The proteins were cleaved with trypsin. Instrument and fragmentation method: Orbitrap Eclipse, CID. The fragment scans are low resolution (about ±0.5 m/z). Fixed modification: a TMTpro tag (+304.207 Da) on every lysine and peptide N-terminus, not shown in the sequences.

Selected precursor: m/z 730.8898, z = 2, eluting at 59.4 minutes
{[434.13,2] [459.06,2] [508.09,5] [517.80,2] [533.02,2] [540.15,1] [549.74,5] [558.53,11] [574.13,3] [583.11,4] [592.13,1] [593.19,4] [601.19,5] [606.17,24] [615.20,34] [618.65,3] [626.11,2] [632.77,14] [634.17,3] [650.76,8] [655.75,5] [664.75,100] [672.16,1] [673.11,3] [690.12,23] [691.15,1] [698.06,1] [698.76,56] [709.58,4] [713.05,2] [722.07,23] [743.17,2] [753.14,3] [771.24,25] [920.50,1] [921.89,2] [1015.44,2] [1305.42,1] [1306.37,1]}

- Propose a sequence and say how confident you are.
  EVTHPM[Oxidation]TLVN [0.99]

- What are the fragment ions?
  593.19 y5; 690.12 y6; 434.13 b1; 533.02 b2; 634.17 b3; 771.24 b4; 1015.44 b6; 508.09 b6^2; 558.53 b7^2; 615.20 b8^2; 664.75 b9^2; 673.11 y6-NH3; 753.14 b4-H2O; 606.17 a3; 743.17 a4; 691.15 y6+i

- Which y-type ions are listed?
  y5 and y6.

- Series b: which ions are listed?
  b1, b2, b3, b4, b6, b7, b8 and b9.

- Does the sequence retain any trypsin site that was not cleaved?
  The peptide contains none.